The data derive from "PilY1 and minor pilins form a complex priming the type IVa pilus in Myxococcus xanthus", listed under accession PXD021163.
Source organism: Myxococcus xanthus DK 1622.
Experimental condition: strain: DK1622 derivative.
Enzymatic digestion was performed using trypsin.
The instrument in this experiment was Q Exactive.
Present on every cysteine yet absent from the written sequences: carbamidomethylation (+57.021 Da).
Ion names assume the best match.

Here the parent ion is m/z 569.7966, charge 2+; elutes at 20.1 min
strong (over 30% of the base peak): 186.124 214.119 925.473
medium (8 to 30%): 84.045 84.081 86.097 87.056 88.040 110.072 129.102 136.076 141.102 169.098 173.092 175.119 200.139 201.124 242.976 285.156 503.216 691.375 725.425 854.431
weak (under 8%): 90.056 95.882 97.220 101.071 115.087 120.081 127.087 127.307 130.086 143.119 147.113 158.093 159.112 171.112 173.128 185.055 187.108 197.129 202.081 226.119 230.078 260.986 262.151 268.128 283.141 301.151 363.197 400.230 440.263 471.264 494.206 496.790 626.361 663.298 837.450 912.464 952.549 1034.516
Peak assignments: 175.119: y_1 | 262.151: y_2 | 363.197: y_3 | 691.375: y_6 | 854.431: y_7 | 925.473: y_8 | 214.119: b_2 | 285.156: b_3 | 158.093: y_1-NH3 | 268.128: b_3-NH3 | 87.056: a_1 | 186.124: a_2 | 143.119: internal VA-CO | 171.112: internal VA | 86.097: imm(L/I) | 136.076: imm(Y)
Match: NVAYNTLTSR
Confidence: 0.99
PTMs: none; Calculated monoisotopic mass: 1137.5778 Da; Mass error: +0.7 ppm; Matched intensity: 56%; Backbone bonds with an ion: 6 of 9; Protein match: Major facilitator family protein MmrA (mmrA, Q1CZY0); Residues: 318-327; Species: Myxococcus xanthus; Precursor neutral mass: 1137.579 Da; Residues the ladder does not order: N1-V2, N5-L7